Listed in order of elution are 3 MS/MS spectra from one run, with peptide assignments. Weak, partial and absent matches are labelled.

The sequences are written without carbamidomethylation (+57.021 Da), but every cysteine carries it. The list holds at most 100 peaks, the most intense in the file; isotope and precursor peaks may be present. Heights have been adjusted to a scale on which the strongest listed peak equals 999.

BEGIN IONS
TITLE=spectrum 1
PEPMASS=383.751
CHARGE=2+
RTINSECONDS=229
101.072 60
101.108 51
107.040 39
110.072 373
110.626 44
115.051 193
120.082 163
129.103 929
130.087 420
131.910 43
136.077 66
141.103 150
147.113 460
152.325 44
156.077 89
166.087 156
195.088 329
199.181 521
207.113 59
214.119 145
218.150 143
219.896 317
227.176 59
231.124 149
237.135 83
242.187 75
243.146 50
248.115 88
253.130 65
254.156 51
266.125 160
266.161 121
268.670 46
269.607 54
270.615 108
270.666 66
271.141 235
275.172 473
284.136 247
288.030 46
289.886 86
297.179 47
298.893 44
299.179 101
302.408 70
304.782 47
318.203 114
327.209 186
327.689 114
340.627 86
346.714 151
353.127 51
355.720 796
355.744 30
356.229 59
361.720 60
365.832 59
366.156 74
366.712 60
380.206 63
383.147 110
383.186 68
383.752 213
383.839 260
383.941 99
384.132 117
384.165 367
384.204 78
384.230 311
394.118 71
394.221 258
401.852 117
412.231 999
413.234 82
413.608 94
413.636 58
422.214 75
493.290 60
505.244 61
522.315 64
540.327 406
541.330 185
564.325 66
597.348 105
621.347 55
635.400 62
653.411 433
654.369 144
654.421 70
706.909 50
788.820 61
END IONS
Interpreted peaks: y1 +K 147.11, y2 +A 218.15, y3 +G 275.17, y4 +H 412.23, y5 +K 540.33, y5²⁺ 270.67, y6 +L 653.41, y6²⁺ 327.21, b2 +IL 227.18, y1-H2O 129.10, y1-NH3 130.09, y4-H2O 394.22, a2 199.18, parent²⁺ 383.75, internal HGA 266.13, imm K 101.11, imm H 110.07, y4 isotope 413.23, y5 isotope 541.33, y6 isotope 654.42
Likeliest peptide: ILKHGAK (fairly confident, 95%)
Order not shown by the fragments: none

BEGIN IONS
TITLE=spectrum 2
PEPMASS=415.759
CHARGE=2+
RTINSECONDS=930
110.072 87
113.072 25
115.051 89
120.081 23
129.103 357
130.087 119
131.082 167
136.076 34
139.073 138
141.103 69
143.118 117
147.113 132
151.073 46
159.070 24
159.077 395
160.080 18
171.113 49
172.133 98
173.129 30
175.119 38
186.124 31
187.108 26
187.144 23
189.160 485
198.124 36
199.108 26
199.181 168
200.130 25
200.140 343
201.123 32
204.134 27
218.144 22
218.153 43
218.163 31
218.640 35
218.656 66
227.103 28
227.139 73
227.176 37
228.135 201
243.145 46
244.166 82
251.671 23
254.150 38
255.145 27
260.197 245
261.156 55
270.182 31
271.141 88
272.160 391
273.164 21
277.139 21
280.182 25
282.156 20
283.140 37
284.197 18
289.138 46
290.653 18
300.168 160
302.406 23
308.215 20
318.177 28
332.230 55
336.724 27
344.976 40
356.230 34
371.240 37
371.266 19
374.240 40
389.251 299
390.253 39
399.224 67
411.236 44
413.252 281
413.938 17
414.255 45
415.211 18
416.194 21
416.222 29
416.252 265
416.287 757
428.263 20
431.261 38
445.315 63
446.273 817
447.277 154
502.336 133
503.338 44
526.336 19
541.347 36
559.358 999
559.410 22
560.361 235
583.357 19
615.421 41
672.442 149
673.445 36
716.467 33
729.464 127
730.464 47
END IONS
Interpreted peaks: y1 +K 147.11, y2 +K[+114.0429] 389.25, y3 +G 446.27, y4 +I 559.36, y4²⁺ 280.18, y5 +I 672.44, y5²⁺ 336.72, y6 +G 729.46, b2 +TG 159.08, b3 +I 272.16, y1-H2O 129.10, y1-NH3 130.09, y2-H2O 371.24, y3-H2O 428.26, y4-H2O 541.35, b3-H2O 254.15, a2 131.08, a3 244.17, internal GI-CO 143.12, internal GI 171.11, internal II-CO 199.18, internal II 227.18, internal GII 284.20, internal GK[+114.0429] 300.17, internal IGK[+114.0429] 413.25, internal IIGK[+114.0429] 526.34, b2 isotope 160.08, b3 isotope 273.16, y2 isotope 390.25, internal IGK[+114.0429] isotope 414.26, y3 isotope 447.28, y4 isotope 560.36, y5 isotope 673.45, y6 isotope 730.46
Likeliest peptide: TGIIGK[+114.0429]K (fairly confident, 95%)
Protein: N-sulphoglucosamine sulphohydrolase (SGSH, P51688)
Species: Homo sapiens
Order not shown by the fragments: none

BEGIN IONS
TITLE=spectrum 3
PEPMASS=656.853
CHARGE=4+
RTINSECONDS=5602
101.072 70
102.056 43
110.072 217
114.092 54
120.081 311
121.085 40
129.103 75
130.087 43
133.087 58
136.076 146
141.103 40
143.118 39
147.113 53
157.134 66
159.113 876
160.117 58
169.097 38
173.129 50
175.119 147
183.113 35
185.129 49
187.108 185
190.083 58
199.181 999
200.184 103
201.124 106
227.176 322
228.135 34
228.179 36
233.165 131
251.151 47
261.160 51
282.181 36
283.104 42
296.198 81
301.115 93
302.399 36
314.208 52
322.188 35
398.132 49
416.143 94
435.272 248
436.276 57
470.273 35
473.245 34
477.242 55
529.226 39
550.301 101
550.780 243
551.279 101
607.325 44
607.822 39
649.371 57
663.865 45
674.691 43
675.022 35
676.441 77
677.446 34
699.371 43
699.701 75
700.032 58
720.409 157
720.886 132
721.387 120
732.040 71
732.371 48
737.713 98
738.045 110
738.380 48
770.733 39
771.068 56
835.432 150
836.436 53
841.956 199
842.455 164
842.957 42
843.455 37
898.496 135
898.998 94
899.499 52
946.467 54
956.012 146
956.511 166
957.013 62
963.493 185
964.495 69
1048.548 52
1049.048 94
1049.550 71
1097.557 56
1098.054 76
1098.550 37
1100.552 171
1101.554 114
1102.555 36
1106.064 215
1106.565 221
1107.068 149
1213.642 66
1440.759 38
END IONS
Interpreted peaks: -
Likeliest peptide: not identified

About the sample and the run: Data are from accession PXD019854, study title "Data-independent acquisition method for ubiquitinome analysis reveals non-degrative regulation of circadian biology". The analysed material came from Homo sapiens. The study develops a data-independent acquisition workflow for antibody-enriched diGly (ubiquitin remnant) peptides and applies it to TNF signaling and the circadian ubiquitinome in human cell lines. Experimental condition: strain: U2OS; material: cells; treatment: MG132 (proteasome inhibitor); dose: 10 µM; time: 4 h; medium: DMEM with 10% fetal bovine serum; extract: diGly (K-ε-GG) antibody enrichment; fraction: pool P1. Enzymatic digestion was performed using trypsin. The mass spectrometer used was Q Exactive, with HCD as the fragmentation method.